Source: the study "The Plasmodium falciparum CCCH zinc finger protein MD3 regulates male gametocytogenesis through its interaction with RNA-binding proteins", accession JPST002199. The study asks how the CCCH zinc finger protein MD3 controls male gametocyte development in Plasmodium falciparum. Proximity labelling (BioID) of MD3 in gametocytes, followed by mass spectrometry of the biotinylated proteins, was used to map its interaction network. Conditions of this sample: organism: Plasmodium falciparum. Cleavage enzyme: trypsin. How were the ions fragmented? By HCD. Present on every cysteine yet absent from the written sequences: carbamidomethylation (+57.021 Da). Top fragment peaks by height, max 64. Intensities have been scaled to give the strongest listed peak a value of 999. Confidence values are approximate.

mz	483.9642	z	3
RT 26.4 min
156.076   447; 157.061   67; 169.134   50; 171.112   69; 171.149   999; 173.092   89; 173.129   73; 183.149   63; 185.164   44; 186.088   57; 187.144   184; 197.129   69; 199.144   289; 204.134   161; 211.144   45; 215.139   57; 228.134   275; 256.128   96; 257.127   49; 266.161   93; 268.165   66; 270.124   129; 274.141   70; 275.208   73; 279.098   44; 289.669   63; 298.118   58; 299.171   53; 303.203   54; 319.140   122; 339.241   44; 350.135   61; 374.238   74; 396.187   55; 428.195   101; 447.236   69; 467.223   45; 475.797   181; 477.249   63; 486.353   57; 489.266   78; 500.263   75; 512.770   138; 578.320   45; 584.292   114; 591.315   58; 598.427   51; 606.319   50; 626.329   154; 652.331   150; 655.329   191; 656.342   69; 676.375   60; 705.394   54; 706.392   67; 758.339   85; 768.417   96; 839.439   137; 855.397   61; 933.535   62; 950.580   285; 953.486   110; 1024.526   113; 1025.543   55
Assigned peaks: 275.208 y(2) +KK, 950.580 y(8), 475.797 y(8)^2, 215.139 b(2) +IT, 933.535 y(8)-NH3, 197.129 b(2)-H2O, 268.165 b(3)-H2O, 187.144 a(2)
Possible identities: {"ITATLPTINHLKK": "probable, 90%"}
PTMs: none | Molecular formula: C66H116N18O18 | Calculated monoisotopic mass: 1448.8715 Da | Precursor error: -0.5 ppm | Explained intensity: 14% | Cleavages seen: 3 of 12 | Order not shown by the fragments: I1-T2, A3-L5, P6-L11
Probable second peptide in the scan: VVAGVANALAHKYH, 3+, precursor 483.94. Ions: 156.076 y(1), 199.144 b(2), 319.140 y(2), 447.236 y(3), 584.292 y(4), 655.329 y(5), 768.417 y(6), 1024.526 y(9)